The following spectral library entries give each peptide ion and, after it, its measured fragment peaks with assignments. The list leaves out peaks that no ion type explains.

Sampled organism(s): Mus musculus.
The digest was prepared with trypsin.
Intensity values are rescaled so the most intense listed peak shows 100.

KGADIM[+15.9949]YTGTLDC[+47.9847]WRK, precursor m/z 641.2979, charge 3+
[120.081, 7] "b(3)-18^2",
[129.102, 40] "y(1)-18",
[130.086, 8] "y(1)-17",
[136.076, 100] "imm. Y",
[147.113, 13] "y(1)",
[159.076, 8] "TG internal",
[159.092, 8] "imm. W",
[187.144, 14] "TL-28 internal",
[215.139, 6] "TL internal",
[245.150, 9] "y(3)^2",
[285.202, 9] "y(2)-18",
[303.213, 79] "y(2)",
[316.657, 24] "b(6)^2",
[320.648, 5] "y(4)^2",
[343.188, 5] "WR internal",
[354.177, 9] "b(4)-18",
[372.188, 14] "b(4)",
[434.704, 6] "y(6)^2",
[439.709, 7] "b(8)-18^2",
[448.714, 11] "b(8)^2",
[457.277, 7] "a(5)",
[471.283, 5] "y(3)-18",
[485.273, 47] "b(5)",
[489.293, 50] "y(3)",
[568.309, 25] "b(6)-64",
[632.306, 64] "b(6)",
[731.376, 11] "b(7)-64",
[738.287, 7] "y(5)-17",
[755.314, 88] "y(5)",
[767.373, 6] "a(7)",
[795.369, 29] "b(7)",
[868.397, 39] "y(6)",
[896.425, 8] "b(8)",
[953.446, 9] "b(9)",
[969.447, 20] "y(7)",
[1008.456, 26] "y(8)-18",
[1026.466, 55] "y(8)",
[1036.473, 16] "b(10)-18",
[1054.492, 9] "b(10)",
[1109.506, 11] "y(9)-18",
[1127.515, 11] "y(9)",
[1272.561, 5] "y(10)-18"
Est. probability: 90%

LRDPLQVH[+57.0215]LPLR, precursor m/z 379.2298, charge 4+
[101.071, 14] "imm. Q",
[175.119, 51] "y(1)",
[193.113, 21] "b(3)^2",
[253.166, 17] "b(2)-17",
[270.192, 11] "b(2)",
[346.714, 47] "y(5)^2",
[367.206, 7] "b(3)-18",
[385.218, 64] "b(3)",
[385.258, 44] "y(3)",
[396.248, 28] "y(6)^2",
[422.213, 7] "QVH[+57.0215] internal",
[451.765, 100] "y(7)-17^2",
[460.277, 20] "y(7)^2",
[465.247, 15] "b(4)-17",
[482.272, 61] "b(4)",
[498.340, 39] "y(4)",
[516.819, 11] "y(8)^2",
[595.357, 11] "b(5)",
[692.419, 36] "y(5)"
Est. probability: 90%